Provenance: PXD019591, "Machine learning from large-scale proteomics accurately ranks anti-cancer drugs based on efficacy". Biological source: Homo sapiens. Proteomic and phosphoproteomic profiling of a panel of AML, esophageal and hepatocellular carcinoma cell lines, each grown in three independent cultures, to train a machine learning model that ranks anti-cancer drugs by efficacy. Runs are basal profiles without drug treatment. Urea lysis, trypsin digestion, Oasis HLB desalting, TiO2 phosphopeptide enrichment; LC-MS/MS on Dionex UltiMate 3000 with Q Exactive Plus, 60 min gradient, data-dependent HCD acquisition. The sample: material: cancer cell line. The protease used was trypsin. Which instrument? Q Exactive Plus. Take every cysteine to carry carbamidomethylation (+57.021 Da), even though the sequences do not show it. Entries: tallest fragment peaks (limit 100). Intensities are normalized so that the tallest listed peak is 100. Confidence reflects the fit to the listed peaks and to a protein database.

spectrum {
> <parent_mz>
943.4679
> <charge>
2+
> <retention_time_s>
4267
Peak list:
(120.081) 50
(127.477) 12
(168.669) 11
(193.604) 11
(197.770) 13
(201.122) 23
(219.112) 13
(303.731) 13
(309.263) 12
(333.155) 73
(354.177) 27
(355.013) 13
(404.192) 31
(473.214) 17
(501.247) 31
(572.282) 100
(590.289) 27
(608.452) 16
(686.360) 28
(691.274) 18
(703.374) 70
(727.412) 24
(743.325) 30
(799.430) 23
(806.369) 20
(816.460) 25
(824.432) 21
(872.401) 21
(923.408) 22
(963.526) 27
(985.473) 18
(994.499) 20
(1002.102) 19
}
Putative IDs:
1. NAFASVILFGTNNSSSISG [very likely]
Elemental formula: C82H128N22O29 | Theoretical neutral mass: 1884.9218 Da | Precursor mass error: -0.3 ppm | Explained intensity: 57% | Protein: Elongation factor 1-gamma (EEF1G, P26641) | Location: 355-373 | Species: Homo sapiens | Neutral mass: 1884.921 Da
Peak annotations: 923.41 = y10, 333.16 = b3 +NAF, 404.19 = b4 +A, 590.29 = b6 +SV, 703.37 = b7 +I, 816.46 = b8 +L, 963.53 = b9 +F, 473.21 = b5-H2O, 572.28 = b6-H2O, 799.43 = b8-NH3, 201.12 = int SI, 219.11 = int AF, 120.08 = Imm-F